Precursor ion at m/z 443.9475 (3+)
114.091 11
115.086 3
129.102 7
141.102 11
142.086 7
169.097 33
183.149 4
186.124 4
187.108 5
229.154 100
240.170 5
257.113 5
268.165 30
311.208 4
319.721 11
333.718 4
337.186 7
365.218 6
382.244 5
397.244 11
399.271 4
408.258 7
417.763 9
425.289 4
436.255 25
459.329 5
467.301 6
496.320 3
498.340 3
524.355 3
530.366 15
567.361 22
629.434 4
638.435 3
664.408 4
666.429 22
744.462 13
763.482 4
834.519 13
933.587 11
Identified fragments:
y2 229.154
int(AP) 169.097
int(PAV) 268.165
int(PAVPA) 436.255
b6 567.361
b7 666.429
b9 834.519
int(AP-CO) 141.102
y4 397.244
b10 933.587
y1-H2O 114.091
b9^2+ 417.763
b2^2+ 129.102
b10^2+ 467.301
int(PAVP) 365.218
b8^2+ 382.244
b2-NH3 240.170
b4 399.271
b8 763.482
b3-NH3 311.208
y7 664.408
b7^2+ 333.718
a7 638.435
b5 496.320
Rank 1: KKAAPAVPAVPAPI
Match confidence: almost certain
Formula: C63H108N16O15
Calculated mass: 1328.8180 Da
Precursor mass error: +2.0 ppm
Backbone bonds with an ion: 9 of 13
Order not fixed by the main ion series: P11-A12, P13-I14

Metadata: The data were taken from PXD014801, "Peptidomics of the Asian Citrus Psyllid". Organism(s): Diaphorina citri. No protease was added before measurement. Source instrument: Orbitrap Fusion Lumos.